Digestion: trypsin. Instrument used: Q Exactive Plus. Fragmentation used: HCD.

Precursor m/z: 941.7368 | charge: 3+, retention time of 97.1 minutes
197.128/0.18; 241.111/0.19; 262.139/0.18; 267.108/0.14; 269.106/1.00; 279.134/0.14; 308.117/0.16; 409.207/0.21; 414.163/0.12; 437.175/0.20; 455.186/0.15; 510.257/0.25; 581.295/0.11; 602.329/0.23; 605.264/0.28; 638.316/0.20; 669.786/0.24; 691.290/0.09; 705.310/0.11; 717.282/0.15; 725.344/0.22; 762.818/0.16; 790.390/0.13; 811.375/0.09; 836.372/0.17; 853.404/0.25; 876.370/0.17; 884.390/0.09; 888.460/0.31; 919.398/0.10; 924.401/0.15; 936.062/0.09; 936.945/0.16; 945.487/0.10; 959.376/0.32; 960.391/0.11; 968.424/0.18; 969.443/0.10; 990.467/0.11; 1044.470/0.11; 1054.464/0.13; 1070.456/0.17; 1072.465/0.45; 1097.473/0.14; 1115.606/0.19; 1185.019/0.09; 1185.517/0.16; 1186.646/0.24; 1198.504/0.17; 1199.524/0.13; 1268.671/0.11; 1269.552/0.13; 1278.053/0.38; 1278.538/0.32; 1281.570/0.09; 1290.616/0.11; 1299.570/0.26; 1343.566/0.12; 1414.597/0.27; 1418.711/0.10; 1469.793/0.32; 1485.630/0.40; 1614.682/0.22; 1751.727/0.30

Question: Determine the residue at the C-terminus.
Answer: Lysine (K)

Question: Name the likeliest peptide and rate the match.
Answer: HMWFDNQIHEADTTEDQSGATFDK
Chance of being right: 0.99

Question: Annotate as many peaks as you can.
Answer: a_2+ = 241.111, y_2+ = 262.139, HE internal = 267.108, b_2+ = 269.106, y_3+ = 409.207, b_3-H2O+ = 437.175, b_3+ = 455.186, y_4+ = 510.257, y_5+ = 581.295, b_9++ = 605.264, y_6+ = 638.316, b_10++ = 669.786, b_11++ = 705.310, b_5+ = 717.282, y_7+ = 725.344, b_12++ = 762.818, y_8-NH3+ = 836.372, y_8+ = 853.404, y_16++ = 876.370, y_17-NH3++ = 924.401, prec-NH3+++ = 936.062, b_7+ = 959.376, y_9+ = 968.424, a_8+ = 1044.470, b_8-H2O+ = 1054.464, b_8+ = 1072.465, y_10+ = 1097.473, y_21++ = 1185.019, y_21++ 13C = 1185.517, y_11+ = 1198.504, y_22-NH3++ = 1269.552, y_22++ = 1278.053, y_12-H2O+ = 1281.570, y_12+ = 1299.570, y_23++ = 1343.566, y_13+ = 1414.597, y_14+ = 1485.630, y_15+ = 1614.682, y_16+ = 1751.727